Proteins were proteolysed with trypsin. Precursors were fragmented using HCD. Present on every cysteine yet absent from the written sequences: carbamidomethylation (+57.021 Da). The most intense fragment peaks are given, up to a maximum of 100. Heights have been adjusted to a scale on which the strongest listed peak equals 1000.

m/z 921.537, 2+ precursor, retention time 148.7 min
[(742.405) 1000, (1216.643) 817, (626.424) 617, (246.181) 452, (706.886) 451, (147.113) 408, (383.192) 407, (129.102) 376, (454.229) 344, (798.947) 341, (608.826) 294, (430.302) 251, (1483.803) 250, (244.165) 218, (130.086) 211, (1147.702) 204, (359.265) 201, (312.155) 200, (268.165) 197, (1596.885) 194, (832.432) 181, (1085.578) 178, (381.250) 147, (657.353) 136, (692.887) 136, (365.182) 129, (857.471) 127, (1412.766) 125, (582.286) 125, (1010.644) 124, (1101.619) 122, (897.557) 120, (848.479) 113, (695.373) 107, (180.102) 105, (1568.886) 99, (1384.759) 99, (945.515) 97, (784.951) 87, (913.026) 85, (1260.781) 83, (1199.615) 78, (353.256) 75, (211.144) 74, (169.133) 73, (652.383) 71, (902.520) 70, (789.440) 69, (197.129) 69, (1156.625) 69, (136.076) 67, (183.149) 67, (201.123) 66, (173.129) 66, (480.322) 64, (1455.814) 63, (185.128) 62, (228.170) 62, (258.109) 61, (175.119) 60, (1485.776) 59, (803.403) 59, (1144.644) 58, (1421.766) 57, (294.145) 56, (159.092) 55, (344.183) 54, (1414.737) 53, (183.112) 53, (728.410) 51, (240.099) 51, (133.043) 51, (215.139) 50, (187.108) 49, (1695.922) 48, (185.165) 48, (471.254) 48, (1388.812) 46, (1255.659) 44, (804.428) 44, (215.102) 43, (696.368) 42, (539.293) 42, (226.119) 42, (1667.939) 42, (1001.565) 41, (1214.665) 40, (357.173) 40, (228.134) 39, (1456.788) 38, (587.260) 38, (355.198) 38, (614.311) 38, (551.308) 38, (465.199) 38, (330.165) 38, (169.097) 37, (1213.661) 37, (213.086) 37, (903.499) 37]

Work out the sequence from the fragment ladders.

A precursor at m/z 921.537 with charge 2+ means a neutral mass of 1841.059 Da.

The y series goes from the C-terminus, and its starting value is water plus a proton (19.018):
y1 147.113: +128.095 = K
y2 246.181: +99.068 = V
y3 359.265: +113.084 = L/I
y4 430.302: +71.037 = A
y6 626.424: +196.122 = possibly P + V
y8 897.557: +271.133 = possibly D + R
y9 1010.644: +113.087 = L/I
y10 1147.702: +137.058 = H
y11 1260.781: +113.079 = L/I
Delta (MH+ - last y): 581.29 = residues not identified by this step

The b series is read from the N-terminus and starts from a proton (1.007):
b 312.155: +311.148 = residues not identified by this step
b 383.192: +71.037 = A
b 454.229: +71.037 = A
b 582.286: +128.057 = Q
b 695.373: +113.087 = L/I
b 832.432: +137.059 = H
b 945.515: +113.083 = L/I
b 1101.619: +156.104 = R
b 1216.643: +115.024 = D
b 1412.766: +196.123 = possibly P + V
b 1483.803: +71.037 = A
b 1596.885: +113.082 = L/I
Remainder from the last b ion to MH+ minus water: 227.17 = possibly K + V

The steps fix (311.148 Da)AAQLHLRD(196.123 Da)ALVK, where a mass stands for residues that they leave open. L stands for leucine or isoleucine, which have the same mass.

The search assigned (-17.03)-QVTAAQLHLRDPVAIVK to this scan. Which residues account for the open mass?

311.148 Da is (-17.03)-QVT, whose residues add up to 311.148.
196.123 Da is PV, whose residues add up to 196.121.
Peptide mass: 1841.052 Da (calculated).

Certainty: 99%
Peak annotations:
742.405  b14^2+
1216.643  b11
626.424  y6
246.181  y2
706.886  b13^2+
147.113  y1
383.192  b4
129.102  y1-H2O
454.229  b5
798.947  b15^2+
608.826  b11^2+
430.302  y4
1483.803  b14
130.086  y1-NH3
1147.702  y10
359.265  y3
312.155  b3
268.165  int(PVA)
1596.885  b15
832.432  b8
381.250  int(PVAI)
657.353  b12^2+
365.182  b4-H2O
1412.766  b13
582.286  b6
1010.644  y9
1101.619  b10
897.557  y8
848.479  b16^2+
695.373  b7
1568.886  a15
945.515  b9
913.026  precursor-NH3^2+
1260.781  y11
1199.615  b11-NH3
169.133  int(PV-CO)
197.129  int(PV)
201.123  int(VT)
173.129  int(VT-CO)
1455.814  a14
185.128  int(AI)
228.170  y2-H2O
294.145  b3-H2O
183.112  a2
355.198  a4
551.308  b10^2+
213.086  int(DP)